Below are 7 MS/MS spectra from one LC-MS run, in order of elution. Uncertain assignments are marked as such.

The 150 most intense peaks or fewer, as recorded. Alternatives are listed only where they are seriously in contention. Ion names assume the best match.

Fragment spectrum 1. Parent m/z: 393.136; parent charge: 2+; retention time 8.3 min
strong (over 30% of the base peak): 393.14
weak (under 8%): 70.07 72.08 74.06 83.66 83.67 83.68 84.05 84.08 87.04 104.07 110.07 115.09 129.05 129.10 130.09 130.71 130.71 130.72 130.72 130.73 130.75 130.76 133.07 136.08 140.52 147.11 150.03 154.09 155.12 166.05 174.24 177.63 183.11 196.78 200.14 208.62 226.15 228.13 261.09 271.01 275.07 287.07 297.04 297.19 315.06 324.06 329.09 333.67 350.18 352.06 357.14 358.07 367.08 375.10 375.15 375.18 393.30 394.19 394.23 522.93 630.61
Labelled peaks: none
Hits: no reliable match

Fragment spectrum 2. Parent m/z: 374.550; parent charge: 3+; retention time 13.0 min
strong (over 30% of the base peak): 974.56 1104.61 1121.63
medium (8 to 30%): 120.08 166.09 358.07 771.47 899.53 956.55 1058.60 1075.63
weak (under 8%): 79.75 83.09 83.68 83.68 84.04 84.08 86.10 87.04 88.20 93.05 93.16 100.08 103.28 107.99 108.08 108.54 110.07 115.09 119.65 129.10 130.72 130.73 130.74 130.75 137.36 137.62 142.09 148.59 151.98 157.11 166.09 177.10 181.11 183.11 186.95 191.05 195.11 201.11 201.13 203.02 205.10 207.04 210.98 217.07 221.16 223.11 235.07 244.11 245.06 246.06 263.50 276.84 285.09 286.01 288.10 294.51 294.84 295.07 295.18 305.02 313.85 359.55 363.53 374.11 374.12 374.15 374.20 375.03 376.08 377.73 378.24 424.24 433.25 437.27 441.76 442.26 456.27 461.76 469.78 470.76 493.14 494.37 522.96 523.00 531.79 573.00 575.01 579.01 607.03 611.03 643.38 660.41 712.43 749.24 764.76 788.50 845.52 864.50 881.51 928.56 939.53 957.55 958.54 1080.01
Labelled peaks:
m/z 84.04: Q-NH3 immonium
m/z 84.08: K-NH3 immonium
m/z 120.08: F immonium
m/z 148.59: b_2-NH3²⁺
m/z 157.11: b_2²⁺
m/z 166.09: y_1
m/z 205.10: y_2-H2O
m/z 221.16: b_3²⁺
m/z 223.11: y_2
m/z 377.73: b_6-NH3²⁺
m/z 469.78: b_8-H2O²⁺
m/z 643.38: b_5
m/z 771.47: b_6
m/z 899.53: b_7
m/z 928.56: a_8
m/z 939.53: b_8-NH3
m/z 956.55: b_8
m/z 1121.63: parent
Hits:
#1 RRKAMKQGF 90%

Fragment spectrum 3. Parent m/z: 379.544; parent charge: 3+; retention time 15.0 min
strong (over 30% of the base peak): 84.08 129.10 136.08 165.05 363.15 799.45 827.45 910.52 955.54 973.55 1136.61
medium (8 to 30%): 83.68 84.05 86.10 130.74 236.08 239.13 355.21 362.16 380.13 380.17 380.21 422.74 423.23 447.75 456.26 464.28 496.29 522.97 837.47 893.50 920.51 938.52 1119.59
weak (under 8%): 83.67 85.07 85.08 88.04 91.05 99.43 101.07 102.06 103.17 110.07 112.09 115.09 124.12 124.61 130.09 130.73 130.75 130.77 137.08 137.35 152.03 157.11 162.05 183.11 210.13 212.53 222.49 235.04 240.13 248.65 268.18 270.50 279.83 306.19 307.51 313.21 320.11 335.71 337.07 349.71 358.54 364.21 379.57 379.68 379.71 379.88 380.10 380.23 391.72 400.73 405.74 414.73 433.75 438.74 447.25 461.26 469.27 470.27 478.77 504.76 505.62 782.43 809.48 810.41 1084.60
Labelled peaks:
m/z 84.05: E-H2O immonium
m/z 84.08: K-NH3 immonium
m/z 85.08: K-NH3 immonium M+1
m/z 86.10: L/I immonium
m/z 102.06: E immonium
m/z 112.09: R-NH3 immonium
m/z 136.08: Y immonium
m/z 137.08: Y immonium M+1
m/z 157.11: b_2²⁺
m/z 306.19: b_5²⁺
m/z 313.21: b_2
m/z 349.71: b_6²⁺
m/z 469.27: b_8-H2O²⁺
m/z 799.45: a_7
m/z 810.41: b_7-NH3
m/z 827.45: b_7
m/z 938.52: b_8-NH3
m/z 955.54: b_8
m/z 1136.61: parent
Hits:
#1 RRLANSEKY 40%
#2 anything else 60%

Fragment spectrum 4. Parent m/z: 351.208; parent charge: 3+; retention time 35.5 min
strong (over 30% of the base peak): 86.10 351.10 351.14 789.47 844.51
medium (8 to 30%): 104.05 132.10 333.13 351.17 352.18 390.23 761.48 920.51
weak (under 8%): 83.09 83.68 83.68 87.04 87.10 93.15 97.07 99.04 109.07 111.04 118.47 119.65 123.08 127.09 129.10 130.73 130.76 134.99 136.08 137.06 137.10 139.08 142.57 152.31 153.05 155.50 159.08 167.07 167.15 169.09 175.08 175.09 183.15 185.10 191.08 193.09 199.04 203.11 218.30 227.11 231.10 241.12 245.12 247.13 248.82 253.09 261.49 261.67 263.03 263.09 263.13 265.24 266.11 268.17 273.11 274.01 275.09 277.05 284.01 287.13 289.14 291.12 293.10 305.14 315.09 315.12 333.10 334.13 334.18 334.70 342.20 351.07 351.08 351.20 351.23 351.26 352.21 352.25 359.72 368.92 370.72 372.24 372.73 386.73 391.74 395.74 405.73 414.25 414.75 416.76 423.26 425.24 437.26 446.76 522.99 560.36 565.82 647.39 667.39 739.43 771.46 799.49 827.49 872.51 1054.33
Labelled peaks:
m/z 86.10: L/I immonium
m/z 87.10: L/I immonium M+1
m/z 104.05: M immonium
m/z 132.10: y_1
m/z 268.17: b_2-NH3
m/z 334.18: y_3
m/z 359.72: b_6²⁺
m/z 386.73: b_7-NH3²⁺
m/z 560.36: b_4
m/z 647.39: b_5
m/z 761.48: a_7
m/z 771.46: b_7-H2O
m/z 789.47: b_7
m/z 920.51: b_8
Hits:
#1 KRFKSAAML 99%

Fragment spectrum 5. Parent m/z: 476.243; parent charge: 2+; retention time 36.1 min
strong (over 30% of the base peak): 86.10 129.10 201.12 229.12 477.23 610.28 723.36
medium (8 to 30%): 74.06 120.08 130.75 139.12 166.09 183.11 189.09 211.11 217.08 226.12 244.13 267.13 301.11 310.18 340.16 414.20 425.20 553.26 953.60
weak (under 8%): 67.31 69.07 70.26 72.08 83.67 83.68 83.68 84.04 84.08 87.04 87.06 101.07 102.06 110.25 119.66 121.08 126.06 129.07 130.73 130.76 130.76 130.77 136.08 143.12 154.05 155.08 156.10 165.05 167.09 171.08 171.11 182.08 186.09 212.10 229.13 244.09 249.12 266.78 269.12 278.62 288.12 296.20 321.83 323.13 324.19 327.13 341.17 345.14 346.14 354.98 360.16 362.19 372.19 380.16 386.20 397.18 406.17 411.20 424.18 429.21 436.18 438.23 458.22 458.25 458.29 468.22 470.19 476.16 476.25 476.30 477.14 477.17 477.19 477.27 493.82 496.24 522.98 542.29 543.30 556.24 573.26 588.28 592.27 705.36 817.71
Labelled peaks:
m/z 72.08: V immonium
m/z 84.04: E-H2O immonium
m/z 84.08: K-NH3 immonium
m/z 86.10: L/I immonium
m/z 101.07: internal-GA-CO
m/z 102.06: a_1
m/z 129.07: internal-GA
m/z 136.08: Y immonium
m/z 143.12: internal-IG-CO
m/z 171.11: internal-IG
m/z 182.08: y_1
m/z 186.09: internal-GGA
m/z 201.12: a_2
m/z 211.11: b_2-H2O
m/z 229.12: b_2
m/z 244.09: internal-GAD
m/z 244.13: internal-DK
m/z 301.11: internal-GGAD
m/z 310.18: y_2
m/z 324.19: b_3-H2O
m/z 362.19: y_7²⁺
m/z 372.19: internal-GADK
m/z 425.20: y_3
m/z 438.23: b_5-H2O
m/z 496.24: y_4
m/z 553.26: y_5
m/z 592.27: y_6-H2O
m/z 610.28: y_6
m/z 705.36: y_7-H2O
m/z 723.36: y_7
Hits:
#1 EVIGGADKY 99%

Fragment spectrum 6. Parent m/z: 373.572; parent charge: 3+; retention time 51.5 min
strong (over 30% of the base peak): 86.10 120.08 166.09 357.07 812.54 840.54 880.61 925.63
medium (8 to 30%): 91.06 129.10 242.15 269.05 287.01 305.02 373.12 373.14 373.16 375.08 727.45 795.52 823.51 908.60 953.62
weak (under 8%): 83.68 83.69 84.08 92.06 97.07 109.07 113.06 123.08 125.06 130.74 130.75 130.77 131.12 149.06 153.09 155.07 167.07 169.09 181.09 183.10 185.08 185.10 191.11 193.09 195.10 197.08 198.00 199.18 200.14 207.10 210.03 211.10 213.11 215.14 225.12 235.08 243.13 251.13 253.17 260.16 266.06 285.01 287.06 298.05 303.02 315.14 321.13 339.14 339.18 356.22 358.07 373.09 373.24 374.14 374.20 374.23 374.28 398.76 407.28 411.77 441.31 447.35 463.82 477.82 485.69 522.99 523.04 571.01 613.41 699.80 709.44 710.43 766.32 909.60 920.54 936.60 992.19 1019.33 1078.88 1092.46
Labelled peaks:
m/z 84.08: K-NH3 immonium
m/z 86.10: L/I immonium
m/z 120.08: F immonium
m/z 166.09: y_1
m/z 253.17: b_2-NH3
m/z 411.77: b_7-H2O²⁺
m/z 613.41: b_5
m/z 709.44: b_6-H2O
m/z 710.43: b_6-NH3
m/z 727.45: b_6
m/z 812.54: a_7
m/z 823.51: b_7-NH3
m/z 840.54: b_7
m/z 925.63: a_8
m/z 936.60: b_8-NH3
m/z 953.62: b_8
Hits:
#1 IRKSKNILF 85%
#2 anything else 15%

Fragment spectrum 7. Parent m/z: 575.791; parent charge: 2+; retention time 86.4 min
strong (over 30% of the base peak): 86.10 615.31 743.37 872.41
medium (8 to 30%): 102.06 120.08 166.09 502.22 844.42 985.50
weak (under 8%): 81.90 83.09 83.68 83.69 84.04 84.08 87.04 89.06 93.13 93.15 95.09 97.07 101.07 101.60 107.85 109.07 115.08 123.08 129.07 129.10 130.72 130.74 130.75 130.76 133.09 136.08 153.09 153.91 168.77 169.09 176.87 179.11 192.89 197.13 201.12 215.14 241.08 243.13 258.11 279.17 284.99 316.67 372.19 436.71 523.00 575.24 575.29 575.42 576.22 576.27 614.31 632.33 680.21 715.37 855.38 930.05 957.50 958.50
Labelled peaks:
m/z 84.04: E-H2O immonium
m/z 86.10: L/I immonium
m/z 101.07: Q immonium
m/z 102.06: E immonium
m/z 120.08: F immonium
m/z 166.09: y_1
m/z 215.14: internal-EL-CO
m/z 243.13: internal-EL
m/z 258.11: internal-QE
m/z 279.17: y_2
m/z 372.19: b_6²⁺
m/z 436.71: b_7²⁺
m/z 502.22: b_4
m/z 615.31: b_5
m/z 632.33: y_5-NH3
m/z 715.37: a_6
m/z 743.37: b_6
m/z 844.42: a_7
m/z 855.38: b_7-NH3
m/z 872.41: b_7
m/z 957.50: a_8
m/z 958.50: a_8 M+1
m/z 985.50: b_8
Hits:
#1 RETDLQELF 90%

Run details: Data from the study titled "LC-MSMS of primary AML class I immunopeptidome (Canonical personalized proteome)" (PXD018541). Sample: Homo sapiens. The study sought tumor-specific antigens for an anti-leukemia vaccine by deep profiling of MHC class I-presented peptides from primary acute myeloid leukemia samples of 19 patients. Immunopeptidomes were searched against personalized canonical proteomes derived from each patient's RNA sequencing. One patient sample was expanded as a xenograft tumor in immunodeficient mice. Sample preparation did not include digestion with a protease. Acquired on Q Exactive HF.